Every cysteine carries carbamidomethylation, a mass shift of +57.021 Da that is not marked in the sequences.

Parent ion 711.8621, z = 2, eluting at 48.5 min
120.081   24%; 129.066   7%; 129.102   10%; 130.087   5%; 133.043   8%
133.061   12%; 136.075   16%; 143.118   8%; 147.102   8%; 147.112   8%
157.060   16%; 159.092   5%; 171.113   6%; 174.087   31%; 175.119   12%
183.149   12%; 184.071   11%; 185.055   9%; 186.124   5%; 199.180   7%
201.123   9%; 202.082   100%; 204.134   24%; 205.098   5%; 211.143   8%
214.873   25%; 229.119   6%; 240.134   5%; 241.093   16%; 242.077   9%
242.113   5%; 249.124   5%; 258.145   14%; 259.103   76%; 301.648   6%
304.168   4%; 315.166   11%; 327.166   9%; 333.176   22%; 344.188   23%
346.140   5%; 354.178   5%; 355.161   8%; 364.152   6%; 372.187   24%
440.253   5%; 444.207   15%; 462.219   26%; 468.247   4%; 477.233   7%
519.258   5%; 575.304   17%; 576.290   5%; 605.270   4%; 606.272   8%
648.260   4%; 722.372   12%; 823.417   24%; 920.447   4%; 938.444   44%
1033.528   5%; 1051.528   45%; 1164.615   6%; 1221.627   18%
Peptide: NSGLLDTFIEEGK [very high, 99%]
PTMs: none
Molecular formula: C62H99N15O23
Monoisotopic mass: 1421.7038 Da
Intensity explained: 75%
Bond coverage: 11 of 12
Species: Mus musculus
Observed mass: 1421.710 Da
Residues the ladder does not order: N1-S2
Identified fragments:
y1 147.112
y2 204.134
y3 333.176
y4 462.219
y5 575.304
y6 722.372
y7 823.417
y8 938.444
y9 1051.528
y10 1164.615
y11 1221.627
b2 202.082
b3 259.103
b4 372.187
y1-H2O 129.102
y1-NH3 130.087
y2-H2O 186.124
y3-H2O 315.166
y4-H2O 444.207
b2-H2O 184.071
b2-NH3 185.055
b3-H2O 241.093
b3-NH3 242.077
b4-H2O 354.178
b4-NH3 355.161
b5-NH3 468.247
a2 174.087
internal GL-CO 143.118
internal GL 171.113
internal LD-CO 201.123
internal LD 229.119
internal SGL-H2O 240.134
internal TF 249.124
internal SGL 258.145
internal DTF-H2O 346.140
internal DTF 364.152
internal LDTF 477.233
imm. F 120.081

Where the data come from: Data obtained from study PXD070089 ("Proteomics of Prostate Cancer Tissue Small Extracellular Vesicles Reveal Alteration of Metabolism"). Sample origin: Mus musculus. The sample: material: prostate tissue small extracellular vesicles; extract: ultracentrifugation with iodixanol density cushion. Cleavage enzyme: trypsin. Fragment spectra were generated by HCD and measured on Q Exactive HF.